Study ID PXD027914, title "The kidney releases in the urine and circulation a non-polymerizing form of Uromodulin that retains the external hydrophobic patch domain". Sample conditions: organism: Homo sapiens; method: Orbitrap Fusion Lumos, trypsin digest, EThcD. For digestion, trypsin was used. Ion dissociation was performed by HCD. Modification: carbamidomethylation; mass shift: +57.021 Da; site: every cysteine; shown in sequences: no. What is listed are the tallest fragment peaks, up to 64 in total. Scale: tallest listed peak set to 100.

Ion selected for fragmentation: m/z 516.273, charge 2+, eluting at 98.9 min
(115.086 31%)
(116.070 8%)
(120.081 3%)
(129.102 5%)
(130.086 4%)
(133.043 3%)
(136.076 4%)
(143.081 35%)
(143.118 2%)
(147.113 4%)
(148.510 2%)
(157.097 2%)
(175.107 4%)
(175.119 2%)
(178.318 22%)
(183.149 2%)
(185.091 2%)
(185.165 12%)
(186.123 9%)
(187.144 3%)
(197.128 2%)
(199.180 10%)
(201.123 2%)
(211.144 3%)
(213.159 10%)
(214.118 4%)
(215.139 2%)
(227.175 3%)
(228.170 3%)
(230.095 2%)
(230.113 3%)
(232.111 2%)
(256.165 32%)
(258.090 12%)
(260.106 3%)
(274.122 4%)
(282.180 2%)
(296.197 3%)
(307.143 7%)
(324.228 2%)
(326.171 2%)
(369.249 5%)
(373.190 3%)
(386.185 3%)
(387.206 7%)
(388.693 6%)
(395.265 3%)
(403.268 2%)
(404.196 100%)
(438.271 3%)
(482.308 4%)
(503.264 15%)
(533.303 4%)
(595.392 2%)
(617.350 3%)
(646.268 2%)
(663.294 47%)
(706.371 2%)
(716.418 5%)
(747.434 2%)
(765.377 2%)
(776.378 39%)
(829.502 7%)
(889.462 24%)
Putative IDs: {"(+43.01)-VLICVPCK": 0.90}
Mods: carbamylation on the N-terminus
Chemical formula: C44H78N12O12S2
Bond coverage: 7 of 7
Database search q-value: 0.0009
Explained peaks: a1 at 115.09, y1-H2O at 129.10, y1-NH3 at 130.09, C(cam) immonium at 133.04, b1 at 143.08, y1 at 147.11, int(VP) at 197.13, int(LI-CO) at 199.18, int(LI) at 227.18, a2 at 228.17, int(PC-CO) at 230.10, int(CV-CO) at 232.11, b2 at 256.17, int(PC) at 258.09, int(CV) at 260.11, int(IC) at 274.12, y2 at 307.14, b3 at 369.25, int(ICV) at 373.19, y3-H2O at 386.19, int(LIC) at 387.21, y6^2+ at 388.69, y3 at 404.20, y4 at 503.26, y5-NH3 at 646.27, y5 at 663.29, y6 at 776.38, y7 at 889.46